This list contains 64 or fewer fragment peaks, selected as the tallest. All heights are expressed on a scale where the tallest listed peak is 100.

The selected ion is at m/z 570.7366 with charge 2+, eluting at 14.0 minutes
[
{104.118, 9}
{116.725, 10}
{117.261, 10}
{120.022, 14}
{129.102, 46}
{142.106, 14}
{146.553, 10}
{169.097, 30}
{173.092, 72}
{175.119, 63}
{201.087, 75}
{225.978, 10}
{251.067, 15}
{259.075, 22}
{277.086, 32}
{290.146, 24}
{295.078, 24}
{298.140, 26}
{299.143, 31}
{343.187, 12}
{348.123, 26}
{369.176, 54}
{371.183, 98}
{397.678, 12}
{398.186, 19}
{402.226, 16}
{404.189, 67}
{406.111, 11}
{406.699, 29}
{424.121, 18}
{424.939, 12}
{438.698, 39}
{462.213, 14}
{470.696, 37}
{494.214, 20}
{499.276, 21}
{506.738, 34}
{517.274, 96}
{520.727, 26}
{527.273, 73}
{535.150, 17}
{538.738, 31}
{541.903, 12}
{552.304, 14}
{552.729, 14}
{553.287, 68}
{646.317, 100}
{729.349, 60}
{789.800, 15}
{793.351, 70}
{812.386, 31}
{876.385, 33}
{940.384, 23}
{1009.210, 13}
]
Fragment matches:
m/z 175.12: y1 +R
m/z 290.15: y2 +D
m/z 404.19: y3 +N
m/z 517.27: y4 +L
m/z 646.32: y5 +E
m/z 793.35: y6 +M[Oxidation]
m/z 940.38: y7 +M[Oxidation]
m/z 470.70: y7^2
m/z 201.09: b2 +AE
m/z 348.12: b3 +M[Oxidation]
m/z 729.35: y6-64
m/z 876.39: y7-64
m/z 438.70: y7-64^2
m/z 173.09: a2
m/z 538.74: p-64^2
m/z 406.11: int EM[Oxidation]M[Oxidation]-18
m/z 424.12: int EM[Oxidation]M[Oxidation]
Rank 1: AEM[Oxidation]M[Oxidation]ELNDR
Posterior probability: 99%
Modifications: oxidation on M3 and oxidation on M4; Elemental formula: C43H73N13O19S2; Theoretical neutral mass: 1139.4587 Da; Precursor mass error: -0.1 ppm; Intensity explained: 48%; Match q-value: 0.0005; Order not shown by the fragments: A1-E2

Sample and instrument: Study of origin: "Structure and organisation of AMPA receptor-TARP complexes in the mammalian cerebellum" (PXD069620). The material is from Sus scrofa domesticus. Synaptosomes were solubilised in digitonin or LMNG, with optional anti-GluA2 pre-depletion, then GluA4 complexes were purified by nanobody. Eluates were reduced, alkylated and trypsin-digested, then desalted on stage tips. Nano-LC C18 Q Exactive Plus DDA top15; MaxQuant LFQ/iBAQ. Sample details: material: cerebellar synaptosome AMPA receptor complexes; treatment: GluA4 nanobody (Nb74) pull-down. The digesting enzyme was trypsin. MS2 spectra: HCD, acquired on Q Exactive Plus.